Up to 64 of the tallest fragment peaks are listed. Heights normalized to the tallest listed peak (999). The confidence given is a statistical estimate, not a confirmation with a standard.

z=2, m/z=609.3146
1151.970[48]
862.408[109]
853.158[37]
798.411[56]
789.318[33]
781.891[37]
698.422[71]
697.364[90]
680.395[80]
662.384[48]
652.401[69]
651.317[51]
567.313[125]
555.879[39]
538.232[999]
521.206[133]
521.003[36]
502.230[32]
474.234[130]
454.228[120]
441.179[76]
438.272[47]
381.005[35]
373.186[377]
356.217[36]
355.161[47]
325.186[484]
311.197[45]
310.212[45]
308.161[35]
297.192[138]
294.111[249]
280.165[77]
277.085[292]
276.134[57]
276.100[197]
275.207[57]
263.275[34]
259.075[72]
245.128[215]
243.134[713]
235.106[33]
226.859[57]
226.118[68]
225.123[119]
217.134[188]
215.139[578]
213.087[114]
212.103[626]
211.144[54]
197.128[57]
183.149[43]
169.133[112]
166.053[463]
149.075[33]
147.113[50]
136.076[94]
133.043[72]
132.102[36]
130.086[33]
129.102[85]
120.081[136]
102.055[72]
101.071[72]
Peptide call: ELIPNIPFQM[+15.9949] [99%]
PTMs: oxidation on M10 | Theoretical neutral mass: 1216.6162 Da | Precursor error: -1.3 ppm | Backbone bonds with an ion: 7 of 9 | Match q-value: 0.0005 | Organism: Homo sapiens | Order taken from the database: E1-L2, P4-N5
Fragment matches: 538.232 y4, 243.134 b2, 212.103 internal PN, 215.139 a2, 325.186 internal IPN, 166.053 y1, 373.186 internal PFQ, 277.085 y2-NH3, 294.111 y2, 245.128 internal PF, 276.100 y2-H2O, 217.134 internal PF-CO, 120.081 Imm-F, 521.206 y4-NH3, 474.234 y4-CH4SO, 567.313 b5, 225.123 b2-H2O, 862.408 y7, 697.364 internal PNIPFQ, 680.395 b6, 441.179 y3, 101.071 Imm-Q, 102.055 a1, 652.401 a6, 276.134 internal FQ, 798.411 y7-CH4SO, 211.144 internal IP, 651.317 y5, 662.384 b6-H2O, 438.272 internal LIPN, 183.149 internal IP-CO, 356.217 b3

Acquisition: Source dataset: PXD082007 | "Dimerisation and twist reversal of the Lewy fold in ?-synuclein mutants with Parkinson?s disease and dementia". Sample from Homo sapiens. Sarkosyl-insoluble pellets dissolved in hexafluoroisopropanol, dried, reduced/alkylated in urea, digested with Lys-C then trypsin, desalted on C18/Poros R3 stage tips; label-free LC-MS/MS on Q Exactive Plus Orbitrap. enzyme=trypsin. MS/MS fragmentation: HCD.